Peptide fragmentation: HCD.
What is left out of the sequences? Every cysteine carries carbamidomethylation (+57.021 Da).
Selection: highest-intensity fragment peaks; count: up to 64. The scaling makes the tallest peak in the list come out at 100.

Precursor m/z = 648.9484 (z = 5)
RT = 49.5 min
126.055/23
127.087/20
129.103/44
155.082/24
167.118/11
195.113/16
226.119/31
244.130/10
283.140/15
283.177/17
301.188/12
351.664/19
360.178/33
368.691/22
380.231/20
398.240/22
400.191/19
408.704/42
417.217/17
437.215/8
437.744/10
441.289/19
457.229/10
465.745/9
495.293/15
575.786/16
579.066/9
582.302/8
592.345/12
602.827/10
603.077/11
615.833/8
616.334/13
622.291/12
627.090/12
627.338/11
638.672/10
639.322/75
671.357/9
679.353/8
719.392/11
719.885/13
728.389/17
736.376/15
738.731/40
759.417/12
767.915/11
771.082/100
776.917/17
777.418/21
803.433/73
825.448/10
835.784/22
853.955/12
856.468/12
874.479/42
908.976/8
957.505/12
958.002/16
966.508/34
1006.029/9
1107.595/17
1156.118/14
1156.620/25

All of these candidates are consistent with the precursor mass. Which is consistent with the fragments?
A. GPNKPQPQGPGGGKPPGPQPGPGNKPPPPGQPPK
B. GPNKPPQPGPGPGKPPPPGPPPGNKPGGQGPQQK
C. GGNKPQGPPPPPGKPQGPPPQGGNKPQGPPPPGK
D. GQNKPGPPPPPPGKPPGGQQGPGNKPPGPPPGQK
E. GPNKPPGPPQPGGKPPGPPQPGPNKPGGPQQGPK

GGNKPQGPPPPPGKPQGPPPQGGNKPQGPPPPGK, candidate C.

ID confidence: confident, 99%
Fragment assignments:
127.087,GP-CO internal
129.103,y(1)-H2O
155.082,GP internal
167.118,PP-CO internal
195.113,PP internal
226.119,PQ internal
283.140,b(6)-NH3++
283.177,y(3)-H2O
301.188,y(3)
360.178,b(8)-NH3++
368.691,b(8)++
380.231,y(4)-H2O
398.240,y(4)
408.704,b(9)-NH3++
417.217,b(9)++
437.215,b(5)-NH3
437.744,y(9)++
457.229,b(10)-NH3++
465.745,b(10)++
495.293,y(5)
582.302,b(6)
592.345,y(6)
615.833,y(13)++
622.291,b(7)-NH3
639.322,b(7)
728.389,y(15)++
736.376,b(8)
738.731,y(23)+++
767.915,b(16)++
771.082,y(24)+++
776.917,y(16)++
777.418,y(16)++ 13C
803.433,y(25)+++
825.448,y(17)++
835.784,y(26)+++
853.955,y(18)++
874.479,y(9)
958.002,y(20)-NH3++
966.508,y(20)++
1006.029,b(21)++
1107.595,y(23)++
1156.118,y(24)++
1156.620,y(12)-NH3